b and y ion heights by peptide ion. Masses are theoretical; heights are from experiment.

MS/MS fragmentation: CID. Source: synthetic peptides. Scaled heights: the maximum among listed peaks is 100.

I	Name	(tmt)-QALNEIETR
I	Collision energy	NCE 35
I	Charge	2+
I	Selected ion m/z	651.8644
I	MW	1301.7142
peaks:
(259.65 6%) y4++
(276.17 66%) y2
(358.23 22%) b1
(405.21 2%) y3
(429.27 17%) b2
(518.29 38%) y4
(542.35 17%) b3
(656.39 6%) b4
(761.38 9%) y6
(785.44 54%) b5
(874.46 13%) y7
(898.52 26%) b6
(945.50 33%) y8
(1027.56 100%) b7
(1128.61 9%) b8
END

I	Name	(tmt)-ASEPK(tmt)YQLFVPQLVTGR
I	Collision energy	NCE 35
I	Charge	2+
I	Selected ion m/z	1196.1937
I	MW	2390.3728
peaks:
(388.24 4%) b2
(432.26 4%) y4
(517.28 16%) b3
(545.34 3%) y5
(614.33 3%) b4
(673.40 3%) y6
(688.40 8%) b8++
(710.90 4%) y12++
(761.94 10%) b9++
(770.45 92%) y7
(811.47 13%) b10++
(860.00 4%) b11++
(869.52 29%) y8
(889.53 1%) y13++
(924.03 8%) b12++
(938.06 87%) y14++
(971.59 16%) b5
(980.57 6%) b13++
(1002.58 8%) y15++
(1016.59 25%) y9
(1030.10 8%) b14++
(1046.09 31%) y16++
(1080.63 4%) b15++
(1109.14 12%) b16++
(1129.67 23%) y10
(1134.66 23%) b6
(1257.73 16%) y11
(1262.71 19%) b7
(1375.80 18%) b8
(1420.79 19%) y12
(1522.87 43%) b9
(1621.94 100%) b10
(1718.99 4%) b11
(1778.05 3%) y13
(1847.05 4%) b12
(1875.11 49%) y14
(1960.13 3%) b13
END

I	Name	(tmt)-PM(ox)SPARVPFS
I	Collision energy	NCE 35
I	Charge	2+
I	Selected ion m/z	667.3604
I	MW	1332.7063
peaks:
(253.12 1%) y2
(350.17 20%) y3
(443.24 59%) b6++
(449.24 8%) y4
(474.26 7%) b2
(492.78 18%) b7++
(504.25 5%) y9++
(541.30 11%) b8++
(561.29 12%) b3
(605.34 24%) y5
(614.84 100%) b9++
(658.34 55%) b4
(676.38 1%) y6
(729.38 7%) b5
(773.43 26%) y7
(860.46 12%) y8
(885.48 5%) b6
(984.55 12%) b7
(1007.50 4%) y9
END

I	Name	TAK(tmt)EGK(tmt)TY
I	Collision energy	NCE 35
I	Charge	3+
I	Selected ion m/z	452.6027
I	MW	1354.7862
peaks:
(173.09 13%) b2
(182.08 22%) y1
(265.68 19%) b3++
(283.13 50%) y2
(330.20 28%) b4++
(349.21 17%) y4++
(358.71 23%) b5++
(413.73 37%) y5++
(530.35 29%) b3
(537.34 100%) b6++
(587.86 20%) b7++
(592.36 78%) y6++
(627.88 10%) y7++
(640.39 14%) y3
(659.39 6%) b4
(697.41 38%) y4
(826.45 6%) y5
END

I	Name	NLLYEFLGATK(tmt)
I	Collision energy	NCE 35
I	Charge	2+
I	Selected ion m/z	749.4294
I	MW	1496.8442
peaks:
(228.13 2%) b2
(341.22 8%) b3
(359.74 1%) y5++
(376.28 36%) y1
(433.27 1%) y6++
(477.32 65%) y2
(504.28 6%) b4
(548.36 34%) y3
(579.32 3%) y8++
(605.38 100%) y4
(633.32 11%) b5
(635.87 16%) y9++
(692.41 6%) y10++
(718.47 36%) y5
(780.39 11%) b6
(865.53 21%) y6
(893.48 32%) b7
(950.50 11%) b8
(994.58 16%) y7
(1021.54 28%) b9
(1122.58 21%) b10
(1157.64 16%) y8
(1270.72 4%) y9
END

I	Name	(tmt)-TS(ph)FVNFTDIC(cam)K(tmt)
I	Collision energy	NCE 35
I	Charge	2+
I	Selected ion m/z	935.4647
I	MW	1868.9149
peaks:
(331.22 9%) b1
(376.28 25%) y1
(498.22 9%) b2
(506.77 1%) y6++
(536.31 28%) y2
(645.28 28%) b3
(649.39 100%) y3
(744.35 31%) b4
(764.42 22%) y4
(770.36 9%) y10++
(858.40 21%) b5
(865.47 37%) y5
(1005.46 11%) b6
(1012.53 28%) y6
(1106.51 6%) b7
(1126.58 59%) y7
(1221.54 36%) b8
(1225.64 32%) y8
(1334.62 8%) b9
(1372.71 45%) y9
(1494.65 5%) b10
(1539.71 2%) y10
END

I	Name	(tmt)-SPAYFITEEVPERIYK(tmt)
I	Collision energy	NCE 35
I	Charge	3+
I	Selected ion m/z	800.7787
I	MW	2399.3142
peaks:
(317.20 11%) b1
(376.28 21%) y1
(404.77 16%) y4++
(414.26 5%) b2
(469.29 1%) y5++
(485.29 4%) b3
(517.81 14%) y6++
(539.34 7%) y2
(567.35 93%) y7++
(631.87 28%) y8++
(648.36 21%) b4
(652.42 9%) y3
(696.39 4%) y9++
(746.91 21%) y10++
(808.52 4%) y4
(874.96 4%) b13++
(876.99 13%) y12++
(908.51 10%) b6
(931.50 3%) b14++
(937.57 4%) y5
(958.52 13%) y13++
(994.04 3%) y14++
(1009.56 3%) b7
(1013.03 15%) b15++
(1034.62 14%) y6
(1042.57 100%) y15++
(1133.69 3%) y7
(1138.60 8%) b8
(1262.73 6%) y8
(1267.64 24%) b9
(1366.71 8%) b10
(1391.77 1%) y9
(1492.82 2%) y10
(1592.80 1%) b12
END

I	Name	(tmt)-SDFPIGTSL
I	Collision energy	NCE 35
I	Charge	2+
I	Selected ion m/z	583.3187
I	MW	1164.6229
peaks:
(219.13 36%) y2
(320.18 4%) y3
(377.20 32%) y4
(432.23 33%) b2
(490.29 3%) y5
(734.41 3%) y7
(789.43 83%) b5
(846.46 14%) b6
(947.50 100%) b7
(1034.54 3%) b8
END

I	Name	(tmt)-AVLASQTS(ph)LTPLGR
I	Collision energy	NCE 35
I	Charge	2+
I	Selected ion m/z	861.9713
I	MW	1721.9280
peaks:
(301.21 7%) b1
(345.22 3%) y3
(400.28 16%) b2
(412.21 3%) y7++
(442.28 35%) y4
(513.36 18%) b3
(526.76 2%) y9++
(543.32 100%) y5
(570.28 3%) y10++
(584.40 19%) b4
(656.41 28%) y6
(662.34 4%) y12++
(671.43 9%) b5
(711.87 5%) y13++
(799.49 34%) b6
(823.41 19%) y7
(900.54 9%) b7
(924.46 3%) y8
(1052.51 2%) y9
(1067.53 9%) b8
(1139.55 11%) y10
(1180.62 5%) b9
(1210.58 5%) y11
(1281.67 7%) b10
(1323.67 4%) y12
(1378.72 3%) b11
(1422.74 3%) y13
(1491.80 3%) b12
(1548.82 4%) b13
END

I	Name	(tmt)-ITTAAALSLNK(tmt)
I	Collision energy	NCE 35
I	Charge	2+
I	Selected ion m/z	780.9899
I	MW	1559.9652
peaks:
(343.25 32%) b1
(376.28 14%) y1
(444.30 18%) b2
(473.30 8%) y7++
(490.32 35%) y2
(508.82 1%) y8++
(545.35 30%) b3
(559.34 3%) y9++
(603.40 29%) y3
(616.39 44%) b4
(687.42 62%) b5
(690.43 82%) y4
(758.46 100%) b6
(803.52 48%) y5
(871.55 59%) b7
(874.56 49%) y6
(945.59 47%) y7
(958.58 24%) b8
(1016.63 30%) y8
(1071.66 3%) b9
(1117.68 30%) y9
(1185.70 11%) b10
(1218.73 63%) y10
END

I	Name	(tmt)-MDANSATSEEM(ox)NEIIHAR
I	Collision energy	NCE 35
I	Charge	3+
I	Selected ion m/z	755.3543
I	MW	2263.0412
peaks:
(246.16 4%) y2
(248.65 4%) y4++
(383.21 19%) y3
(476.24 5%) b2
(496.30 22%) y4
(500.26 4%) y8++
(547.27 3%) b3
(564.78 5%) y9++
(609.38 16%) y5
(629.30 1%) y10++
(661.32 8%) b4
(672.81 10%) y11++
(723.34 100%) y12++
(738.43 25%) y6
(748.35 12%) b5
(802.37 2%) y14++
(819.39 19%) b6
(852.47 12%) y7
(859.39 2%) y15++
(894.91 5%) y16++
(920.43 16%) b7
(952.43 4%) y17++
(999.50 6%) y8
(1007.47 8%) b8
(1009.95 15%) b16++
(1045.47 8%) b17++
(1128.55 3%) y9
(1136.51 8%) b9
(1257.59 4%) y10
(1265.55 6%) b10
(1344.62 3%) y11
(1412.59 3%) b11
(1655.67 1%) b13
END

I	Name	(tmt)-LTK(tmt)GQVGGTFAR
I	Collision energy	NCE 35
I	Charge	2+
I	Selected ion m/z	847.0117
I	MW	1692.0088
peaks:
(343.25 18%) b1
(393.22 11%) y3
(494.27 24%) y4
(543.36 6%) b6++
(551.29 11%) y5
(571.87 16%) b7++
(600.38 6%) b8++
(608.32 52%) y6
(625.36 8%) y10++
(650.90 69%) b9++
(675.89 56%) y11++
(707.38 26%) y7
(724.44 10%) b10++
(759.96 100%) b11++
(801.56 39%) b3
(835.44 5%) y8
(858.58 35%) b4
(892.46 85%) y9
(986.64 29%) b5
(1085.71 48%) b6
(1142.73 8%) b7
(1199.75 6%) b8
(1249.72 56%) y10
(1300.80 26%) b9
(1350.77 55%) y11
(1447.87 13%) b10
(1518.90 24%) b11
END

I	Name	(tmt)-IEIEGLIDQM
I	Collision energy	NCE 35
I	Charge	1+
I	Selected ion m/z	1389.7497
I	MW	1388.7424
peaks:
(472.30 10%) b2
(585.38 9%) b3
(714.42 26%) b4
(771.45 23%) b5
(884.53 48%) b6
(997.61 42%) b7
(1112.64 100%) b8
(1240.70 37%) b9
END

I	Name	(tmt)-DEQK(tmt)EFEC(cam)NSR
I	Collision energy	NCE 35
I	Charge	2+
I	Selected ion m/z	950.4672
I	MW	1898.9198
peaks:
(345.20 4%) b1
(376.19 2%) y3
(474.24 5%) b2
(536.22 13%) y4
(602.30 3%) b3
(649.82 3%) y8++
(665.27 5%) y5
(682.86 3%) b7++
(713.85 10%) y9++
(762.87 2%) b8++
(778.37 100%) y10++
(812.34 12%) y6
(819.90 4%) b9++
(863.41 8%) b10++
(941.38 23%) y7
(959.56 2%) b4
(1088.60 14%) b5
(1235.67 5%) b6
(1298.64 4%) y8
(1364.71 15%) b7
(1426.69 3%) y9
(1524.74 2%) b8
(1555.74 7%) y10
(1638.78 1%) b9
(1725.82 6%) b10
END